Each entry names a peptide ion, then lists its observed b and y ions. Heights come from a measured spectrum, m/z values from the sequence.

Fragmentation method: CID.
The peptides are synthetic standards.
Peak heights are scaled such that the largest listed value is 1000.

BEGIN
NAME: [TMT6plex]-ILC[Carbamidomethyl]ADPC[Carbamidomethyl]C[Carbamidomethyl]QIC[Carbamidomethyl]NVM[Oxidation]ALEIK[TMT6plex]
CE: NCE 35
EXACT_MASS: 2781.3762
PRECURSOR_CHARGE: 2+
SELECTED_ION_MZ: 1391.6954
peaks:
	456.338: 39 b2
	489.360: 65 y2
	616.369: 65 b3
	618.402: 78 y3
	687.406: 65 b4
	731.486: 52 y4
	802.433: 1000 b5
	949.559: 39 y6
	1048.627: 13 y7
	1059.516: 26 b7
	1162.670: 26 y8
	1164.030: 13 y17++
	1219.547: 26 b8
	1220.572: 13 y18++
	1322.701: 65 y9
	1347.606: 78 b9
	1435.785: 13 y10
	1460.690: 104 b10
	1620.720: 39 b11
	1723.874: 13 y12
	1734.763: 39 b12
	1833.832: 78 b13
	1980.867: 286 b14
END

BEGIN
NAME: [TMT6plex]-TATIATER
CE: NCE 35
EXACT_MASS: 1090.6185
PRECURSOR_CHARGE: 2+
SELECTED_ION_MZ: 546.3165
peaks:
	175.119: 684 y1
	295.169: 18 y5++
	304.162: 193 y2
	331.218: 333 b1
	345.693: 88 y6++
	381.211: 70 y7++
	402.255: 246 b2
	405.209: 88 y3
	476.246: 246 y4
	503.303: 544 b3
	589.330: 175 y5
	616.387: 597 b4
	687.424: 877 b5
	690.378: 263 y6
	761.415: 684 y7
	788.472: 474 b6
	917.514: 1000 b7
END

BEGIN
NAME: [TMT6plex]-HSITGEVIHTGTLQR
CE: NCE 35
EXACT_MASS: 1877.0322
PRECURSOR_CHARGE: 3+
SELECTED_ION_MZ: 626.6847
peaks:
	208.634: 20 y3++
	284.176: 20 b3++
	287.669: 50 y5++
	303.178: 30 y2
	334.700: 60 b4++
	338.193: 20 y6++
	363.211: 40 b5++
	367.229: 120 b1
	406.722: 420 y7++
	416.262: 50 y3
	427.732: 650 b6++
	454.261: 320 b2
	463.264: 450 y8++
	477.266: 960 b7++
	512.799: 150 y9++
	517.309: 150 y4
	533.808: 280 b8++
	567.345: 170 b3
	574.331: 980 y5
	577.320: 140 y10++
	602.338: 1000 b9++
	605.831: 620 y11++
	652.862: 240 b10++
	656.354: 70 y12++
	668.393: 130 b4
	675.378: 980 y6
	681.372: 80 b11++
	712.896: 70 y13++
	725.414: 90 b5
	731.896: 90 b12++
	756.412: 140 y14++
	788.438: 50 b13++
	812.437: 970 y7
	852.468: 260 b14++
	854.457: 500 b6
	925.521: 260 y8
	953.525: 470 b7
	1024.590: 50 y9
	1066.609: 640 b8
	1153.632: 20 y10
END

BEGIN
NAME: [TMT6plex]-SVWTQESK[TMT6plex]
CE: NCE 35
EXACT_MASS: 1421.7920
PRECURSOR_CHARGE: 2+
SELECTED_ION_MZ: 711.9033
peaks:
	317.202: 420 b1
	376.276: 200 y1
	416.271: 600 b2
	463.308: 860 y2
	592.350: 410 y3
	602.350: 570 b3
	720.409: 280 y4
	821.457: 800 y5
	831.456: 210 b5
	960.499: 590 b6
	1007.536: 1000 y6
	1047.531: 160 b7
	1106.604: 340 y7
END

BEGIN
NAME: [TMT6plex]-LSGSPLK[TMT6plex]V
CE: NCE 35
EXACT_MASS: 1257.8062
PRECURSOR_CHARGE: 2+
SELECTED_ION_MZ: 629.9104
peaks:
	343.254: 300 b1
	430.286: 160 b2
	475.344: 160 y2
	487.308: 130 b3
	571.371: 1000 b7++
	574.340: 370 b4
	588.428: 30 y3
	685.481: 500 y4
	772.513: 110 y5
	784.477: 110 b6
	829.534: 220 y6
	916.567: 580 y7
END

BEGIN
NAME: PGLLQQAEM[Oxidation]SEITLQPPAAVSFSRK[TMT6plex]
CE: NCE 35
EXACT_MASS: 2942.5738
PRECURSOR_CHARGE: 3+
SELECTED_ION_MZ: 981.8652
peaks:
	376.276: 70 y1
	381.250: 20 b4
	427.258: 10 y5++
	476.793: 10 y6++
	509.308: 30 b5
	512.311: 20 y7++
	596.356: 80 y9++
	619.409: 20 y3
	637.367: 60 b6
	644.882: 1000 y10++
	708.404: 110 b7
	765.454: 80 y12++
	766.477: 40 y4
	815.978: 190 y13++
	837.446: 60 b8
	853.509: 50 y5
	872.520: 130 y14++
	937.041: 60 y15++
	952.578: 70 y6
	1023.615: 30 y7
	1054.075: 30 y17++
	1071.514: 20 b10
	1094.652: 20 y8
	1118.596: 100 y18++
	1154.114: 120 y19++
	1191.705: 60 y9
	1200.557: 60 b11
	1218.144: 40 y20++
	1282.173: 30 y21++
	1288.757: 230 y10
	1313.641: 30 b12
	1338.715: 10 y22++
	1395.257: 30 y23++
	1414.688: 20 b13
	1416.816: 40 y11
	1527.772: 10 b14
	1529.900: 20 y12
	1655.831: 40 b15
END

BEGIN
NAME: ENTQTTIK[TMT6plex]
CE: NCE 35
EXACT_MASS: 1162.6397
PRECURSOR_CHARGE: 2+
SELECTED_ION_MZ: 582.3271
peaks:
	244.093: 20 b2
	345.140: 30 b3
	376.276: 1000 y1
	410.260: 20 y5++
	460.784: 90 y6++
	473.199: 130 b4
	489.360: 350 y2
	517.806: 70 y7++
	590.407: 250 y3
	675.294: 60 b6
	691.455: 240 y4
	788.378: 120 b7
	819.514: 60 y5
	920.561: 40 y6
END